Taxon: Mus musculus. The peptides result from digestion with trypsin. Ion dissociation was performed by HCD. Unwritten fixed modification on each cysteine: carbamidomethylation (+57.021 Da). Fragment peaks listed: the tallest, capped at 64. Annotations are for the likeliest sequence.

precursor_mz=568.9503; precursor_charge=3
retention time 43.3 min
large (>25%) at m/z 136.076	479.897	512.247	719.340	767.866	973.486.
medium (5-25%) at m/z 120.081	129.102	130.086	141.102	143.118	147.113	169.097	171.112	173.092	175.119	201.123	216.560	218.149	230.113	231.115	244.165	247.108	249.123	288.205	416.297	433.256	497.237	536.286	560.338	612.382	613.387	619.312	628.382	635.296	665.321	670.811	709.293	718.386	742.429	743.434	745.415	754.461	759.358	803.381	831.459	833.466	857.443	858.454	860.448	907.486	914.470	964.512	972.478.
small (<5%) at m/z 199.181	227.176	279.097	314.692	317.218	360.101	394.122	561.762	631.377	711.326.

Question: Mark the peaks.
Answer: {"y1 +R": 175.119, "y4 +PYT": 536.286, "y5 +E": 665.321, "y8(2+) +GRD": 497.237, "y9(2+) +E": 561.762, "y10(2+) +F": 635.296, "y11(2+) +A": 670.811, "y12(2+) +P": 719.340, "y12(3+)": 479.897, "y13(2+) +P": 767.866, "y14(2+) +A": 803.381, "b2 +VA": 171.112, "y13-17(2+)": 759.358, "b9-18": 907.486, "b10-17(2+)": 512.247, "a2": 143.118, "internal AP-28": 141.102, "internal AP": 169.097, "immonium F": 120.081, "immonium Y": 136.076}

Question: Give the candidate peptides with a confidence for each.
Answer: VAPPAFEGRDEPYTR
Probability: 99%